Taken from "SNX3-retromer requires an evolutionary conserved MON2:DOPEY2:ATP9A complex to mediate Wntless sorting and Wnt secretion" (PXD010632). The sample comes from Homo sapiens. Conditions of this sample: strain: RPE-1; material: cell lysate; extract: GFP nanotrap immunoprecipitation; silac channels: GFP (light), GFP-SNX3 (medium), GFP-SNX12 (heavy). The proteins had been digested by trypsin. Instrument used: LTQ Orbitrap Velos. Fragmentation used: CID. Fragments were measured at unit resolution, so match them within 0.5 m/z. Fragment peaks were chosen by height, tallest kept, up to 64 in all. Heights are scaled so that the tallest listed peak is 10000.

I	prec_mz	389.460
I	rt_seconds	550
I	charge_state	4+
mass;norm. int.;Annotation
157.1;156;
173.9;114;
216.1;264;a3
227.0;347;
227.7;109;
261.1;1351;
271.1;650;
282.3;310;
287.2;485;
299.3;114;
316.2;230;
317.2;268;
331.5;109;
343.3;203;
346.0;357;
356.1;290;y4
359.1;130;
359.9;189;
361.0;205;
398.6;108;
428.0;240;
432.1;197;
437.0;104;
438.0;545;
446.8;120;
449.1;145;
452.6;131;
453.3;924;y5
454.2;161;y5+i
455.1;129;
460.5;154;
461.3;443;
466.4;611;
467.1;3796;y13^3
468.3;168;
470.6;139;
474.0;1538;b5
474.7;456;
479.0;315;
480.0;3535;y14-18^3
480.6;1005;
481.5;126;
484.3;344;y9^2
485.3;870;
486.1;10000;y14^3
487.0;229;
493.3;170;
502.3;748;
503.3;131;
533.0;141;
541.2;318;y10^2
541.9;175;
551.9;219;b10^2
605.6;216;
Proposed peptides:
* VGSTENIK[Label:13C(6)15N(2)]HQPGGGR[Label:13C(6)15N(4)] - 99%
Theoretical neutral mass: 1553.8029 Da; Matched intensity: 62%; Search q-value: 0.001; Species: Homo sapiens; Precursor neutral mass: 1553.811 Da; Residues whose order the peaks leave open: S3-E5, I7-Q10, G12-R15